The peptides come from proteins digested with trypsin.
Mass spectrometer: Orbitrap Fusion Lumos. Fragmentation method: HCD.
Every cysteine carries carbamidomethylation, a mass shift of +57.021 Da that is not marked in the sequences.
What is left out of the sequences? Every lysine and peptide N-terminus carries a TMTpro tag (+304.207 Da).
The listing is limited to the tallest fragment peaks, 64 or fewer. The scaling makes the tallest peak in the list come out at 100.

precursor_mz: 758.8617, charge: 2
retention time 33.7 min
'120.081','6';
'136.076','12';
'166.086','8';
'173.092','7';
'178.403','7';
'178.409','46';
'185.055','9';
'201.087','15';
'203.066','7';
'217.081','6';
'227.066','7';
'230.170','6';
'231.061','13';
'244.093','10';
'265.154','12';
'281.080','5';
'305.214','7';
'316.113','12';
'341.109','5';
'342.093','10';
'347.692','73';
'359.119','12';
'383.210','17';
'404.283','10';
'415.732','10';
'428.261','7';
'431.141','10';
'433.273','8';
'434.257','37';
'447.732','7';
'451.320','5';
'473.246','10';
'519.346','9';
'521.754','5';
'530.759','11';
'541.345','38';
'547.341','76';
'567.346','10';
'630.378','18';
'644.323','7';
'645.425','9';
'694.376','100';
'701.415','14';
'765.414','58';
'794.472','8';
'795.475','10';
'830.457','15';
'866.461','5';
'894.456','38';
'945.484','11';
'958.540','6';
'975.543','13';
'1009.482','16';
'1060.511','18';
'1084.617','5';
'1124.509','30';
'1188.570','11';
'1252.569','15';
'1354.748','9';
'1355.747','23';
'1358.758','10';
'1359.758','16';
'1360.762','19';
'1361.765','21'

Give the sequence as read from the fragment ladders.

The precursor ion (m/z 758.8617, charge 2+) has a neutral mass of 1515.709 Da.

We read the b series from the N-terminus, starting from a proton (1.007):
b1 434.257: +433.250 = E with the terminal +304.21
b2 547.341: +113.084 = L/I
b3 694.376: +147.035 = M(+15.99)
b4 765.414: +71.038 = A
b5 894.456: +129.042 = E
b6 1009.482: +115.026 = D
b7 1124.509: +115.027 = D
b8 1252.569: +128.060 = Q
Gap between the last b ion and the whole peptide (MH+, less water): 246.14 = possibly F + V (order not shown)

The steps fix ELM[Oxidation]AEDDQ[gap 246.14], where a mass stands for residues that they leave open. I and L are not distinguished.

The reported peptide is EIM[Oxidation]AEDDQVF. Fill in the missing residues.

Gap 246.14 -> VF (246.137)
The whole peptide comes to 1515.709 Da, against 1515.709 measured.

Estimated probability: 99%
Labelled peaks: immonium F (120.081) | y1 (166.086) | y2 (265.154) | whole tag (305.214) | AED internal (316.113) | DDQ internal (359.119) | AEDD internal (431.141) | b1 (434.257) | a2 (519.346) | b2 (547.341) | b3-64 (630.378) | b3 (694.376) | b4-64 (701.415) | b4 (765.414) | b5-64 (830.457) | a5 (866.461) | b5 (894.456) | b6-64 (945.484) | b6 (1009.482) | b7-64 (1060.511) | b7 (1124.509) | b8-64 (1188.570) | b8 (1252.569)